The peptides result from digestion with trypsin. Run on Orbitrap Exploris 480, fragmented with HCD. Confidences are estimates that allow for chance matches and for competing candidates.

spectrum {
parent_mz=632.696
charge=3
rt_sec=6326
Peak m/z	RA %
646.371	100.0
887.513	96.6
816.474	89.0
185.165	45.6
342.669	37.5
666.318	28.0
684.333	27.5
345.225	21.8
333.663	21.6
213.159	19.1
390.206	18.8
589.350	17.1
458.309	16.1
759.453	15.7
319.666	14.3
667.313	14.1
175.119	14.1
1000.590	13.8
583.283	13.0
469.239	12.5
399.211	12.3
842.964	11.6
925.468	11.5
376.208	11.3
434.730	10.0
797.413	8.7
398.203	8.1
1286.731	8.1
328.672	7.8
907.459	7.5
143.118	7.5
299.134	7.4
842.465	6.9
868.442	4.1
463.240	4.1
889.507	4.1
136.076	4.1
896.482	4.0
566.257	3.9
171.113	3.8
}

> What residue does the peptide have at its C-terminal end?
Arginine, R.

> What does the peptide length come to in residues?
20 residues in total.

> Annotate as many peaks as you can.
y1 +R: 175.119
y3 +GL: 345.225
y4 +L: 458.309
y5 +M: 589.350
y6 +G: 646.371
y7 +L: 759.453
y8 +G: 816.474
y9 +A: 887.513
y10 +L: 1000.590
y13 +ANT: 1286.731
y18^2: 842.465
b2 +LV: 213.159
b10: 896.482
a2: 185.165
int VA-CO: 143.118
int VA: 171.113
int PGGS: 299.134
int PGGSV: 398.203
int PGGSVA: 469.239
y18^2 isotope: 842.964

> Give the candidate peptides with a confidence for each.
* LVPGGSVANTLAGLGMLGLR (99%)